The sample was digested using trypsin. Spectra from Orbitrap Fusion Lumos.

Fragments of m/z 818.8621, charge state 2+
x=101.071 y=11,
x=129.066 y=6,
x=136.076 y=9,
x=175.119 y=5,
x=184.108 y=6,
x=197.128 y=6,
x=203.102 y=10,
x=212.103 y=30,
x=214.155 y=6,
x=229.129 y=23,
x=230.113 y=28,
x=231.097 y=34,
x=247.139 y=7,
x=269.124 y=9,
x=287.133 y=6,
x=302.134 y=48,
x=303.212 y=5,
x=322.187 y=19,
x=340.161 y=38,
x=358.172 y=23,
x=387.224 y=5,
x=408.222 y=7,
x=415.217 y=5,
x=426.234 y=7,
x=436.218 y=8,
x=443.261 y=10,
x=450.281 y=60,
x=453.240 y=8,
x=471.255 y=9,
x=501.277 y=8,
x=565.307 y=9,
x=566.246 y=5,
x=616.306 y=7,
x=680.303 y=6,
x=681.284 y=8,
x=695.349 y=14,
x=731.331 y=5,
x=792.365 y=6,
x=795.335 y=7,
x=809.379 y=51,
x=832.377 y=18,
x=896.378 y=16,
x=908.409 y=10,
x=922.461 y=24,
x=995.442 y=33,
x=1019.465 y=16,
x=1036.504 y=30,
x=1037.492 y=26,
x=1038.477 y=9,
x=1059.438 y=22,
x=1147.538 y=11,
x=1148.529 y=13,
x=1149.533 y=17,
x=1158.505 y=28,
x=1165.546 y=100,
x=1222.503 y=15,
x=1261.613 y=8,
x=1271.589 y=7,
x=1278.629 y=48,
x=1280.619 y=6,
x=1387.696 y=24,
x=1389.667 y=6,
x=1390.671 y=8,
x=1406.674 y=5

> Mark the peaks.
{"b3": 302.134, "b2": 231.097, "y9-CH4SO": 995.442, "y10-CH4SO": 1158.505, "y2-NH3": 229.129, "y9": 1059.438, "y8-CH4SO": 832.377, "y8": 896.378, "y10": 1222.503, "a2": 203.102, "imm. Y": 136.076, "y5-CH4SO": 501.277, "y7": 795.335, "y11-CH4SO": 1271.589, "y6-CH4SO": 616.306, "y6": 680.303, "y7-CH4SO": 731.331, "b4": 415.217, "a4": 387.224, "y1": 175.119}

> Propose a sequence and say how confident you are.
  TEALYYTDDTAM(+15.99)AR, probability 0.99